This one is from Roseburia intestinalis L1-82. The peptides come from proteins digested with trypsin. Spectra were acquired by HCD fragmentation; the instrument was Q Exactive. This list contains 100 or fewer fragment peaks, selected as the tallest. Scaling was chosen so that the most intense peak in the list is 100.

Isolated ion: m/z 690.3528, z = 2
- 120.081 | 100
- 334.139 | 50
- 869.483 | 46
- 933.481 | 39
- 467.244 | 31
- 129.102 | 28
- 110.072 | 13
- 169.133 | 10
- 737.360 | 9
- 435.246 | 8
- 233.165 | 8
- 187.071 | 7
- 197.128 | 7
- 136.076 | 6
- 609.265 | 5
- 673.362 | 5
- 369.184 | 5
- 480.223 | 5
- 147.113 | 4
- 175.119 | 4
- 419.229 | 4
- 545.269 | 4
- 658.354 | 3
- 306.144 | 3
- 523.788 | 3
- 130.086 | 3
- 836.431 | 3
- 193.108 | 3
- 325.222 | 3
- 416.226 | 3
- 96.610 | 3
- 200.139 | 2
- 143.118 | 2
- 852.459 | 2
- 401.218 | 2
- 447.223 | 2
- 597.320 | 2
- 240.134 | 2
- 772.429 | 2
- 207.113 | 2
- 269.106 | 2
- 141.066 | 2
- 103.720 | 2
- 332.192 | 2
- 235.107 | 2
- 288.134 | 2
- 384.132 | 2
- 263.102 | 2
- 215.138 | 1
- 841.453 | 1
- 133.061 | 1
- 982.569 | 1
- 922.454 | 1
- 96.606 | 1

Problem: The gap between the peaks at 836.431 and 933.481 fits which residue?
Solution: gap=97.050; residue=proline (P); residue mass=97.053

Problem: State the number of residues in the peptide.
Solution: Peptide length = 12 residues.

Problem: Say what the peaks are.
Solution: 175.119 (y1), 480.223 (y4), 609.265 (y5), 737.360 (y6), 369.184 (y6^2), 836.431 (y7), 933.481 (y8), 467.244 (y8^2), 523.788 (y9^2), 597.320 (y10^2), 187.071 (b2), 334.139 (b3), 447.223 (b4), 416.226 (y4-64), 545.269 (y5-64), 673.362 (y6-64), 772.429 (y7-64), 869.483 (y8-64), 435.246 (y8-64^2), 982.569 (y9-64), 306.144 (a3), 419.229 (a4), 658.354 (p-64^2), 169.133 (PV-28 internal), 197.128 (PV internal), 235.107 (DF-28 internal), 263.102 (DF internal), 325.222 (PVK internal), 120.081 (imm F)

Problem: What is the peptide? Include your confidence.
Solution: ADFIPVKEGM[Oxidation]TR
Probability correct: 0.99
Competing matches: none

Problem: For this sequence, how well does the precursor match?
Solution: The calculated m/z equals 690.3530; accordingly, the error equals -0.3 ppm.

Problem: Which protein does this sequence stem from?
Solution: Tagatose-6-phosphate kinase (lacC, A0AAQ2Z8I7), residues 78 to 89; it is shared, with other genes numbering 1.

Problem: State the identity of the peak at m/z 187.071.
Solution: m/z: 187.071 | Ion: b2 | Description: the first 2 residues (AD), charge 1+

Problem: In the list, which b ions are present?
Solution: b2, b3 and b4.